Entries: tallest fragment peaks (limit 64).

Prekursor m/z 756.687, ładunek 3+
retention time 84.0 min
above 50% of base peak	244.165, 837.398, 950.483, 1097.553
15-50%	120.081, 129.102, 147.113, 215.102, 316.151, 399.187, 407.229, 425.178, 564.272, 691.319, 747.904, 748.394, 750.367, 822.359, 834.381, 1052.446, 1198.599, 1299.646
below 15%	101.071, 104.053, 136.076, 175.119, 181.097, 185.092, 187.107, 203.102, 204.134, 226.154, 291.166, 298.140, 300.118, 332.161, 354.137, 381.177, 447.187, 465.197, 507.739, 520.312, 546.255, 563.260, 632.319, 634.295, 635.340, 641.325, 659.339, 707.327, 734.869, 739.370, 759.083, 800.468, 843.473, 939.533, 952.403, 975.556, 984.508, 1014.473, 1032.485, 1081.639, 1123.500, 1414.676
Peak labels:
y1: 175.119
y4: 563.260
y5: 634.295
y6: 691.319
y7: 822.359
y9: 1052.446
b8: 834.381
b10: 1032.485
b10-H2O: 1014.473
b12-H2O: 1198.599
b13-H2O: 1299.646
imm Q: 101.071
imm M: 104.053
imm Y: 136.076
Proposed peptide: MPSAVGYQPTLATEMGAMQER
Reliability: 90%
Modified residues: none; Calculated mass: 2267.0385 Da; Backbone bonds with an ion: 8 of 20; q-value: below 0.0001; Neutral mass: 2267.039 Da; Residues the ladder does not order: M1-Q8, P9-T10, L11-A12, T13-E14, M18-E20
Probably mixed in: VDTTFLSDDIYPK/2 at m/z 757.37, with y1 147.113, b2 215.102, y2 244.165, b3 316.151, y3 407.229, y4 520.312, y5 635.340, y6 750.367, y7 837.398, y8 950.483, y9 1097.553, y12 1414.676

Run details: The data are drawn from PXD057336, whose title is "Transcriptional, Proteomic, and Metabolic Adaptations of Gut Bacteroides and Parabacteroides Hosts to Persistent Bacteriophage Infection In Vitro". The enzyme used for digestion was trypsin. Instrument: Orbitrap Exploris 480 (fragmentation by HCD).